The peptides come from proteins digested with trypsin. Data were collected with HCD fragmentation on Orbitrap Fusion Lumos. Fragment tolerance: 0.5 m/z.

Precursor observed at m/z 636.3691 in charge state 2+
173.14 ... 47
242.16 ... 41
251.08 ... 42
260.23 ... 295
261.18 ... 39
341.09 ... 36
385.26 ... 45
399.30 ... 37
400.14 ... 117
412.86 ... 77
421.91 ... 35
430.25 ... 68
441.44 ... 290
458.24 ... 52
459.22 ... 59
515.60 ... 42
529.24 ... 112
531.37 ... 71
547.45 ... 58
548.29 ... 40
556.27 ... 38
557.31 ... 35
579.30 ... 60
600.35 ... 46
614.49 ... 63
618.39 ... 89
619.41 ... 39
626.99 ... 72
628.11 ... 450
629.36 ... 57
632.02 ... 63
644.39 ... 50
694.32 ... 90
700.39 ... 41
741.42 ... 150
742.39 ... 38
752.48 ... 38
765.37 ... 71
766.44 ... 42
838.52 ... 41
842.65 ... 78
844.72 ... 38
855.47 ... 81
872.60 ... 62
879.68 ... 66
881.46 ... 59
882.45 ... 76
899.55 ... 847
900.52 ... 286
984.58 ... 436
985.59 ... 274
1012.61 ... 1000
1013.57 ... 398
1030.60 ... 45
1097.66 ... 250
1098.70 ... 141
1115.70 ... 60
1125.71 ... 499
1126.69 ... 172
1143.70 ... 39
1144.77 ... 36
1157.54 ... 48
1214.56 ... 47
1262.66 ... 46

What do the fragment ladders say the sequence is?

Precursor: m/z 636.3691; charge: 2+; neutral mass: 1270.724 Da.

The y ladder begins at 19.018 (water plus a proton) and is read from the C-terminus:
y2 260.23: +241.21 = possibly K/Q + L/I
y4 430.25: +170.02 = possibly A + V, or G + L/I
y5 531.37: +101.12 = T
y6 644.39: +113.02 = L/I
y8 872.60: +228.21 = possibly D + L/I, or E + V, or M + P, or N + N
y10 1115.70: +243.10 = possibly D + K/Q, or E + N, or G + W, or R + S
MH+ - last y ion: 156.03 = R

b ions, from the N-terminus, starting at a proton (1.007):
b? 400.14: +399.13 = a gap that this step does not resolve
b? 529.24: +129.10 = E
b? 741.42: +212.18 = possibly D + P, or L/I + V
b? 899.55: +158.13 = possibly A + S, or G + T
b? 1012.61: +113.06 = L/I
b? 1125.71: +113.10 = L/I
Last b ion to MH+ minus water: 128.01 = K/Q

Joining the ladders at b 529.24 and y 644.39: 99.11 = V
Joining the ladders at b 899.55 and y 430.25: 57.06 = G

Partial sequence: R(243.10 Da)EVLTGLL(K/Q). L = Leu or Ile.

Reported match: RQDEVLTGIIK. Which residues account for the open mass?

QD weighs 243.086, for the gap of 243.10.
Its calculated mass is 1270.725 Da, and the precursor gives 1270.724.

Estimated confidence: 0.99
Matched peaks: y2 +IK at 260.23; y4 +GI at 430.25; y5 +T at 531.37; y6 +L at 644.39; y8 +EV at 872.60; y10 +QD at 1115.70; b3 +RQD at 400.14; b4 +E at 529.24; b6 +VL at 741.42; b8 +TG at 899.55; b9 +I at 1012.61; b10 +I at 1125.71; y2-H2O at 242.16; y8-NH3 at 855.47; b8-H2O at 881.46; b8-NH3 at 882.45; b8-H2O(2+) at 441.44; a5 at 600.35; a9 at 984.58; y10-H2O or a10 at 1097.66; b6 iso1 at 742.39; b8 iso1 at 900.52; b9 iso1 at 1013.57; b10 iso1 at 1126.69